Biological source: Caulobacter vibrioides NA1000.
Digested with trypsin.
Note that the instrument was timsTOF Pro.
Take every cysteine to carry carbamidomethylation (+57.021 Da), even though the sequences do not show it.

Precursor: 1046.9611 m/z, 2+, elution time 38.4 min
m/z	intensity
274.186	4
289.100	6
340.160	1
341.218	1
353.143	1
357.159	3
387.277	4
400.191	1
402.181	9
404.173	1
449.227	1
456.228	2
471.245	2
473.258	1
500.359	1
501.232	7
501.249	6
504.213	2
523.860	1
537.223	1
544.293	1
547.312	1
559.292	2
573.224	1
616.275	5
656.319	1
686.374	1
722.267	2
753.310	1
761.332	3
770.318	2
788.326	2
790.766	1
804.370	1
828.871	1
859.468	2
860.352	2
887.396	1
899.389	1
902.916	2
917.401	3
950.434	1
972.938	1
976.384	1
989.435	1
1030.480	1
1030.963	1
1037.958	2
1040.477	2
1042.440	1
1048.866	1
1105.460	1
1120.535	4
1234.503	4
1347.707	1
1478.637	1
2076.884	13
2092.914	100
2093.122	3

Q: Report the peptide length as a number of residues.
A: The peptide is 18 residues long.

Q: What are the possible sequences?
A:
- CQIVDGDADMEDEDLIVR - confident, 99%

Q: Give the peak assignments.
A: 274.186: y2 +VR; 387.277: y3 +I; 500.359: y4 +L; 859.468: y7 +DED; 902.916: y16++; 289.100: b2 +CQ; 402.181: b3 +I; 501.249: b4 +V; 616.275: b5 +D; 788.326: b7 +GD; 770.318: b7-H2O; 473.258: a4; 1037.958: p-H2O++; 2092.914: p

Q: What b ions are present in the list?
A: b2, b3, b4, b5 and b7.

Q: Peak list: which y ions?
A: y2, y3, y4, y7 and y16.

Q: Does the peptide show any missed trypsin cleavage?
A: The peptide contains none.

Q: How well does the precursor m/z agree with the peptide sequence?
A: The calculated m/z is 1046.9617, so the error is -0.6 ppm.